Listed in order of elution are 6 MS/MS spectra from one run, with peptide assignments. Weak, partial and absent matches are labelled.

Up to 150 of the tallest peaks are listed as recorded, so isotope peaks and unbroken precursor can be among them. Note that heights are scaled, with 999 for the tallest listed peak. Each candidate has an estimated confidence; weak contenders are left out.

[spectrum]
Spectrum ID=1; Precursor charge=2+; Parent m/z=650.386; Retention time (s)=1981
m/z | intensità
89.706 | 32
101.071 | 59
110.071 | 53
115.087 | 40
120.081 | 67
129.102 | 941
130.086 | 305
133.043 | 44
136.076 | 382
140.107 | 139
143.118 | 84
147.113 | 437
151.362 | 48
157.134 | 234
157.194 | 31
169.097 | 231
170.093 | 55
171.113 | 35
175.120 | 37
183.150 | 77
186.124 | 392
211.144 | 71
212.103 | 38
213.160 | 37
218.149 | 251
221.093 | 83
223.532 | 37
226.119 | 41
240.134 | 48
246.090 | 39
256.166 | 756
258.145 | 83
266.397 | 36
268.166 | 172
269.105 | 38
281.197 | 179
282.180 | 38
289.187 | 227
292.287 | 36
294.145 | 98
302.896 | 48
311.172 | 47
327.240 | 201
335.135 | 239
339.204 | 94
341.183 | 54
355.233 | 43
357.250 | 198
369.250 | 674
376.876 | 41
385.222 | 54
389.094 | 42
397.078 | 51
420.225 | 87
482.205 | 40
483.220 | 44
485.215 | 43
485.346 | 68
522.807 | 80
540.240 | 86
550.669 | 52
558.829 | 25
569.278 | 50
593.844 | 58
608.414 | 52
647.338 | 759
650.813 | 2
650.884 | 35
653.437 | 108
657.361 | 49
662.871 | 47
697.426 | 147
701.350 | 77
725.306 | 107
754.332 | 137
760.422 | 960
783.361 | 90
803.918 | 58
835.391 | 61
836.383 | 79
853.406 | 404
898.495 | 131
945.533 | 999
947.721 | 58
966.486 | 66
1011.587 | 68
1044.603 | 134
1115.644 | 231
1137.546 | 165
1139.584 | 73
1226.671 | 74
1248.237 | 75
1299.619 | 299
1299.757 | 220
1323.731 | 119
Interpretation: LAAVK(cam)IGSVDAAK [75%]; alternatively something else [25%]
Peak labels: 147.113 -> y1; 218.149 -> y2; 289.187 -> y3; 647.338 -> y7; 760.422 -> y8; 945.533 -> y9; 1044.603 -> y10; 522.807 -> y10++; 1115.644 -> y11; 593.844 -> y12++; 256.166 -> b3; 355.233 -> b4; 653.437 -> b6; 1011.587 -> b10; 129.102 -> y1-H2O; 130.086 -> y1-NH3; 157.134 -> a2; 327.240 -> a4; 1299.757 -> p; 240.134 -> int IGS-H2O; 258.145 -> int IGS

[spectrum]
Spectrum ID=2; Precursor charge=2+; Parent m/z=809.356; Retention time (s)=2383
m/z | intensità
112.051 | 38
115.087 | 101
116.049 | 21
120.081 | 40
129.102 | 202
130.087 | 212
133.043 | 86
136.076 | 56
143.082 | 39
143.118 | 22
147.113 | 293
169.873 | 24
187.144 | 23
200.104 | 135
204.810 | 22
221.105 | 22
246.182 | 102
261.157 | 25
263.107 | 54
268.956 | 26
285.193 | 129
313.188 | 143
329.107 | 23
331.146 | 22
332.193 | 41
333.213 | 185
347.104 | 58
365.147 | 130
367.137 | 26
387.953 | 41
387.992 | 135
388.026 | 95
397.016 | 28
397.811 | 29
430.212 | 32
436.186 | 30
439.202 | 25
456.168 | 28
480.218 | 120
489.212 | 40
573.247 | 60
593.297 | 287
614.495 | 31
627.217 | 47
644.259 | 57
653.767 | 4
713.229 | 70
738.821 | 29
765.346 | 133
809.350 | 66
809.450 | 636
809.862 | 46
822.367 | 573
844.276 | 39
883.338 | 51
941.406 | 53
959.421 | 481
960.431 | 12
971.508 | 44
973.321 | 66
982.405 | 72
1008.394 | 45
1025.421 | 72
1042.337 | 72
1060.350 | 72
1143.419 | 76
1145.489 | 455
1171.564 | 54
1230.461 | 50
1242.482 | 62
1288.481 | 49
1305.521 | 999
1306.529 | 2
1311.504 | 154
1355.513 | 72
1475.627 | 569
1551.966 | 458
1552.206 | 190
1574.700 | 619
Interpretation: (carb)-VGIC(cam)GEHGGDMESVK [90%]
Mods: carbamylation on the N-terminus and carbamidomethylation on C4; Calculated mass: 1616.6923 Da
Peak labels: 147.113 -> y1; 246.182 -> y2; 333.213 -> y3; 593.297 -> y5; 765.346 -> y7; 822.367 -> y8; 959.421 -> y9; 480.218 -> y9++; 1145.489 -> y11; 573.247 -> y11++; 1305.521 -> y12; 1475.627 -> y14; 143.082 -> b1; 200.104 -> b2; 313.188 -> b3; 1025.421 -> b10; 129.102 -> y1-H2O; 130.087 -> y1-NH3; 941.406 -> y9-H2O; 644.259 -> y12-H2O++; 115.087 -> a1; 285.193 -> a3; 809.350 -> p++; 331.146 -> int GIC(cam); 347.104 -> int C(cam)GE; 367.137 -> int HGGD; 133.043 -> C(cam) immonium; 960.431 -> y9 isotope; 1306.529 -> y12 isotope

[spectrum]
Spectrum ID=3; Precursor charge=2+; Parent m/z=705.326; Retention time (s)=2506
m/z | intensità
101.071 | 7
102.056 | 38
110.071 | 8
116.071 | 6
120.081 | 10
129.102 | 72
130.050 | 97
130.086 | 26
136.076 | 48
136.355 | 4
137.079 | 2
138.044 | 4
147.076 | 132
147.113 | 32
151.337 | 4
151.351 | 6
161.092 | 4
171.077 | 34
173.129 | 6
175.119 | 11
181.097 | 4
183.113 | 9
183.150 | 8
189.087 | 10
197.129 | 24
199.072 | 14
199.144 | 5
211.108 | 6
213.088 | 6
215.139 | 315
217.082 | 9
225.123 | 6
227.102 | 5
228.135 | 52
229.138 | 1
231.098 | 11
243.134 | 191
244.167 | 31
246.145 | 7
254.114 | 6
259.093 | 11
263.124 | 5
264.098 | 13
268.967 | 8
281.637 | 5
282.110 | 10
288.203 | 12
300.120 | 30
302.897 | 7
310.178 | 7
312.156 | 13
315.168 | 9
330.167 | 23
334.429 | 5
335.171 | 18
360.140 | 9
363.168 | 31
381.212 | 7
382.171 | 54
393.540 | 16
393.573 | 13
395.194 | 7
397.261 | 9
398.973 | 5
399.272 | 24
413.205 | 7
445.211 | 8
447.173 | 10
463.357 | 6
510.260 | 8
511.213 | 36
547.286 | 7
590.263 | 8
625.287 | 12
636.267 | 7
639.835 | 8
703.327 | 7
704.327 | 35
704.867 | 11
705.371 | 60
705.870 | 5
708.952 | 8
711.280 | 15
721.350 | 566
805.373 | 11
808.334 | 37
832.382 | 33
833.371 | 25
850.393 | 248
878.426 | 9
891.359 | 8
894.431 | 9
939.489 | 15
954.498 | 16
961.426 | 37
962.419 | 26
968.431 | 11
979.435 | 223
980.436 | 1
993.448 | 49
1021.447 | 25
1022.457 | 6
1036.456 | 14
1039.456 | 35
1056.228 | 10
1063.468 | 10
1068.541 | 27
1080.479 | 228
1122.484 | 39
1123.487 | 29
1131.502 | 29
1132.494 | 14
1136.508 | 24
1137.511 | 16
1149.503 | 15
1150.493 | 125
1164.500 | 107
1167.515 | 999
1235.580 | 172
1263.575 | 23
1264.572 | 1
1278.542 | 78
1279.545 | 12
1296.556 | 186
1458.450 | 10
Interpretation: IESTEEPIEGGVQ with a sodium ion in place of a proton (+21.982 Da) (unlocalised) [90%]
Peak labels: 147.076 -> y1; 246.145 -> y2; 511.213 -> y5; 721.350 -> y7; 850.393 -> y8; 979.435 -> y9; 1080.479 -> y10; 1167.515 -> y11; 1296.556 -> y12; 243.134 -> b2; 330.167 -> b3; 1164.500 -> b11; 1263.575 -> b12; 130.050 -> y1-NH3; 228.135 -> y2-H2O; 832.382 -> y8-H2O; 833.371 -> y8-NH3; 961.426 -> y9-H2O; 1149.503 -> y11-H2O; 1150.493 -> y11-NH3; 1278.542 -> y12-H2O; 225.123 -> b2-H2O; 312.156 -> b3-H2O; 413.205 -> b4-H2O; 215.139 -> a2; 1136.508 -> a11; 1235.580 -> a12; 161.092 -> int ST-CO; 171.077 -> int ST-H2O; 189.087 -> int ST; 199.072 -> int ES-H2O; 213.088 -> int TE-H2O; 217.082 -> int ES; 227.102 -> int EP; 231.098 -> int TE; 259.093 -> int EE; 360.140 -> int TEE; 447.173 -> int ESTE; 101.071 -> Q immonium; 102.056 -> E immonium; 229.138 -> y2-H2O isotope; 980.436 -> y9 isotope; 1137.511 -> a11 isotope; 1264.572 -> b12 isotope; 1279.545 -> y12-H2O isotope

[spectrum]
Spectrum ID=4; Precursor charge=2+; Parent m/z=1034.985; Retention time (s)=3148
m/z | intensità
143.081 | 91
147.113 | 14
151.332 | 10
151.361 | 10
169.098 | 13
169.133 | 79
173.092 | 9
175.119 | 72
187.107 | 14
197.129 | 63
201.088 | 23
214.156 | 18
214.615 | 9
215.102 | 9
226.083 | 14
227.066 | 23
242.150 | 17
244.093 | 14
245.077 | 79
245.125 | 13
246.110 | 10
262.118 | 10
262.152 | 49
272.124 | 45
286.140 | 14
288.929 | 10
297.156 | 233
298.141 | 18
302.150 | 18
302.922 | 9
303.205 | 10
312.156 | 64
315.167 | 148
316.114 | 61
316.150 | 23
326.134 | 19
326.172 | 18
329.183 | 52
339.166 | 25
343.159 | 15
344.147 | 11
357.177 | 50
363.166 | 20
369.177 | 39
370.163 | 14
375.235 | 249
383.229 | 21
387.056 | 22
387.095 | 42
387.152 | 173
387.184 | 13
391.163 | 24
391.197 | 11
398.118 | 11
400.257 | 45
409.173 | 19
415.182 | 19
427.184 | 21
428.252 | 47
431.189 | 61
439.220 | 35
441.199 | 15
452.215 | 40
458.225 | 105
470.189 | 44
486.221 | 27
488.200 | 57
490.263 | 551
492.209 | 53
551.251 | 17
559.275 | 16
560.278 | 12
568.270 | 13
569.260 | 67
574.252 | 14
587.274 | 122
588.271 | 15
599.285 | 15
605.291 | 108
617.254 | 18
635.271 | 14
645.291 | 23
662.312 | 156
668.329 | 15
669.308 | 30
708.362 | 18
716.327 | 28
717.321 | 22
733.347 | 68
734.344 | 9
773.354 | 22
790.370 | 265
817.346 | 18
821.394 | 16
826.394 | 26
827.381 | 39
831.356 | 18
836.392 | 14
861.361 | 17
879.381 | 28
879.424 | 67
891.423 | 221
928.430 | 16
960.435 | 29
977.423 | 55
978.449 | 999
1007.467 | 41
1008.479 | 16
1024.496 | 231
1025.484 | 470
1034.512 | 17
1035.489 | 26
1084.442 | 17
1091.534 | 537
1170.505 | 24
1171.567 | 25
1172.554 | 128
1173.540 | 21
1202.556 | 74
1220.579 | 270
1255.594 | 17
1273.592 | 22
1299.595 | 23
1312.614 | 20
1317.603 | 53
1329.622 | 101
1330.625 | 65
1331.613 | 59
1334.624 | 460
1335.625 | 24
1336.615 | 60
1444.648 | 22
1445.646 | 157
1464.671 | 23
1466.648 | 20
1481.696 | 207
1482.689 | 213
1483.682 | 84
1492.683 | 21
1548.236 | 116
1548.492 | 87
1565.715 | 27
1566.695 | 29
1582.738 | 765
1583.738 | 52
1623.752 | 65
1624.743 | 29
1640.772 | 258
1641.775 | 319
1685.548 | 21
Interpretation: AAEDVTFNEISTGAGN(deam)DISR picked at isotope +1 [90%]
Mods: deamidation on N16; Calculated mass: 2066.9393 Da
Peak labels: 175.119 -> y1; 262.152 -> y2; 375.235 -> y3; 490.263 -> y4; 605.291 -> y5; 662.312 -> y6; 733.347 -> y7; 790.370 -> y8; 891.423 -> y9; 978.449 -> y10; 1091.534 -> y11; 1220.579 -> y12; 1334.624 -> y13; 1481.696 -> y14; 1582.738 -> y15; 143.081 -> b2; 272.124 -> b3; 387.152 -> b4; 486.221 -> b5; 587.274 -> b6; 977.423 -> b9; 245.125 -> y2-NH3; 645.291 -> y6-NH3; 960.435 -> y10-H2O; 1202.556 -> y12-H2O; 1464.671 -> y14-NH3; 1565.715 -> y15-NH3; 569.260 -> b6-H2O; 716.327 -> b7-H2O; 831.356 -> b8-NH3; 1317.603 -> b13-H2O; 1445.646 -> b15-H2O; 458.225 -> a5; 559.275 -> a6; 1025.484 -> p-H2O++; 173.092 -> int AE-CO; 187.107 -> int DV-CO; 201.088 -> int AE; 215.102 -> int DV; 226.083 -> int NE-H2O; 227.066 -> int ED-H2O; 244.093 -> int NE; 245.077 -> int ED; 246.110 -> int STG; 262.118 -> int FN; 298.141 -> int DVT-H2O; 316.114 -> int AED; 316.150 -> int DVT; 326.134 -> int EDV-H2O; 339.166 -> int NEI-H2O; 344.147 -> int EDV; 357.177 -> int NEI; 363.166 -> int TFN; 391.163 -> int FNE; 415.182 -> int AEDV; 492.209 -> int TFNE; 560.278 -> a6 isotope; 734.344 -> y7 isotope; 1335.625 -> y13 isotope; 1482.689 -> y14 isotope; 1483.682 -> y14 2nd isotope; 1583.738 -> y15 isotope

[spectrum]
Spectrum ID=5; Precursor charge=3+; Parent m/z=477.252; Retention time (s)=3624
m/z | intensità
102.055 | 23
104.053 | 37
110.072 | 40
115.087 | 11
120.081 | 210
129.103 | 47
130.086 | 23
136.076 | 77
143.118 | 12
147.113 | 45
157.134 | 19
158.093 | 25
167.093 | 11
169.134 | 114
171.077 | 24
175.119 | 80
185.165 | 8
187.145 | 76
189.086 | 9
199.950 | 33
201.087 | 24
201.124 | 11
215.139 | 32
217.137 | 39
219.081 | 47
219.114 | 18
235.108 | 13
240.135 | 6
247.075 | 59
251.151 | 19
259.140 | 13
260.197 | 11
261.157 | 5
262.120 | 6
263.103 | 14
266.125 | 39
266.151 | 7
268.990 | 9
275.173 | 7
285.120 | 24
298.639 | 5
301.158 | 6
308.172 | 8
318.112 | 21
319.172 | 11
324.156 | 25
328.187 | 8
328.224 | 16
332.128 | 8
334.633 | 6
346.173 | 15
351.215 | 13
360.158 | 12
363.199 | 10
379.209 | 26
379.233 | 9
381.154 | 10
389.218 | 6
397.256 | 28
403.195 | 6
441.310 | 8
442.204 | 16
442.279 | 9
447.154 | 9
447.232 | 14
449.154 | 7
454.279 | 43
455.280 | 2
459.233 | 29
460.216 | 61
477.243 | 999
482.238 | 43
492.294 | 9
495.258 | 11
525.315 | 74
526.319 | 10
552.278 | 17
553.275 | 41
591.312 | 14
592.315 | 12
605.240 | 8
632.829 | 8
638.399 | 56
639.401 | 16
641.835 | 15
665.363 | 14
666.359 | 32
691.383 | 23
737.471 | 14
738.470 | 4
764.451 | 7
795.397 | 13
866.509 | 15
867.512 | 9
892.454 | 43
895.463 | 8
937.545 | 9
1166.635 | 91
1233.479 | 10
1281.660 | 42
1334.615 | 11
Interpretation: LMDMAEVLAGHLK picked at isotope +2 [99%]
Mods: none; Calculated mass: 1426.7312 Da
Peak labels: 147.113 -> y1; 260.197 -> y2; 397.256 -> y3; 454.279 -> y4; 525.315 -> y5; 638.399 -> y6; 737.471 -> y7; 866.509 -> y8; 937.545 -> y9; 360.158 -> b3; 129.103 -> y1-H2O; 130.086 -> y1-NH3; 217.137 -> a2; 102.055 -> E immonium; 104.053 -> M immonium; 110.072 -> H immonium; 455.280 -> y4 isotope; 526.319 -> y5 isotope; 639.401 -> y6 isotope; 738.470 -> y7 isotope; 867.512 -> y8 isotope

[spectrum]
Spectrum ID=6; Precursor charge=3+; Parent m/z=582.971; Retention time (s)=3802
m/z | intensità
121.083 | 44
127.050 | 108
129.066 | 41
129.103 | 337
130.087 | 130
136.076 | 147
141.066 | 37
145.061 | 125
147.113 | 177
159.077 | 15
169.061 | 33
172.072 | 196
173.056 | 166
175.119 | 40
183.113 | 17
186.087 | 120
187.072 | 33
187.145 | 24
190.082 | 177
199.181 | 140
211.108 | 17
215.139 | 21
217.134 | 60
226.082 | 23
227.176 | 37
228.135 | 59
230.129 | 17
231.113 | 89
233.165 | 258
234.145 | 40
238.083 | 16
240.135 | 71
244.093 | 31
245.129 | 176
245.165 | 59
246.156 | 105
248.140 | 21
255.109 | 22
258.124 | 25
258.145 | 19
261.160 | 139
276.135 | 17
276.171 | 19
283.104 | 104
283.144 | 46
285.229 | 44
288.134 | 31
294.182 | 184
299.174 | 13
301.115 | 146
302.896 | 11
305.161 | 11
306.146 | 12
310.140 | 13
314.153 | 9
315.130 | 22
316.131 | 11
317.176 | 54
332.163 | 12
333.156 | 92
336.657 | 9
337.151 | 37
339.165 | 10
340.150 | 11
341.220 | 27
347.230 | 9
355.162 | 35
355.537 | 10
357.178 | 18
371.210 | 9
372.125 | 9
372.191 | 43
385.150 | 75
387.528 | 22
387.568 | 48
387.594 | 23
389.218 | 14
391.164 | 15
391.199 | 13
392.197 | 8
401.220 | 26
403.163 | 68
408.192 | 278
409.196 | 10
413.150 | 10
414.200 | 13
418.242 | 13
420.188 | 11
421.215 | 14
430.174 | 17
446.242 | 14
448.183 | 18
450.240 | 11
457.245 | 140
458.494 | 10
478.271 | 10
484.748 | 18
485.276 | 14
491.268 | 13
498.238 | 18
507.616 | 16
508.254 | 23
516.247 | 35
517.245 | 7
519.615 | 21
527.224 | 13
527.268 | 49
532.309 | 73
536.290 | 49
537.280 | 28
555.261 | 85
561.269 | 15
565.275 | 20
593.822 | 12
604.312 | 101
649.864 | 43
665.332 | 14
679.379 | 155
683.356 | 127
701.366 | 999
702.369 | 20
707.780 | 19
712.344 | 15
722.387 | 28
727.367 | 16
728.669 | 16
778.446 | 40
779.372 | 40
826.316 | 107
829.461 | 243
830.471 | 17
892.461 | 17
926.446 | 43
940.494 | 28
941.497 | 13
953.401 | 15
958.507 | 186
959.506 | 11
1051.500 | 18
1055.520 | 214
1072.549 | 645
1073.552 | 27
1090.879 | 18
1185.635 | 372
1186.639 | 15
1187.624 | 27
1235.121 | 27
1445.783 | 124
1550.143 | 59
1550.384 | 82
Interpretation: N(deam)GQFLINEKPFYFK picked at isotope +1 [85%]; alternatively something else [15%]
Mods: deamidation on N1; Calculated mass: 1744.8825 Da
Peak labels: 147.113 -> y1; 294.182 -> y2; 457.245 -> y3; 604.312 -> y4; 701.366 -> y5; 829.461 -> y6; 958.507 -> y7; 1072.549 -> y8; 1185.635 -> y9; 649.864 -> y10++; 1445.783 -> y11; 173.056 -> b2; 301.115 -> b3; 448.183 -> b4; 561.269 -> b5; 129.103 -> y1-H2O; 130.087 -> y1-NH3; 276.171 -> y2-H2O; 940.494 -> y7-H2O; 1055.520 -> y8-NH3; 283.104 -> b3-H2O; 430.174 -> b4-H2O; 145.061 -> a2; 420.188 -> a4; 186.087 -> int GQ; 199.181 -> int LI-CO; 217.134 -> int PF-CO; 226.082 -> int NE-H2O; 227.176 -> int LI; 228.135 -> int IN; 233.165 -> int FL-CO; 240.135 -> int EK-H2O; 244.093 -> int NE; 245.129 -> int PF; 248.140 -> int QF-CO; 258.145 -> int EK; 261.160 -> int FL; 276.135 -> int QF; 333.156 -> int GQF; 339.165 -> int INE-H2O; 341.220 -> int LIN; 357.178 -> int INE; 372.191 -> int NEK; 389.218 -> int QFL; 408.192 -> int PFY; 446.242 -> int GQFL; 485.276 -> int INEK; 536.290 -> int KPFY; 555.261 -> int PFYF; 136.076 -> Y immonium; 409.196 -> int PFY isotope; 702.369 -> y5 isotope; 830.471 -> y6 isotope; 941.497 -> y7-H2O isotope; 959.506 -> y7 isotope; 1073.552 -> y8 isotope; 1186.639 -> y9 isotope

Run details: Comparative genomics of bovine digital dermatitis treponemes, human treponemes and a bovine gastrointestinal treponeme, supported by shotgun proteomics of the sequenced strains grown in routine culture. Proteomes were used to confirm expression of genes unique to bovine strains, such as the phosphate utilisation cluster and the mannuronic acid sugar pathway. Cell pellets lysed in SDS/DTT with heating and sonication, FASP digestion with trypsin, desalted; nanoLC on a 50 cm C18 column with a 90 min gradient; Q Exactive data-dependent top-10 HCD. Sample details: organism: Treponema phagedenis; material: cell pellet. The protease here was trypsin. Tandem mass spectra were obtained on Q Exactive.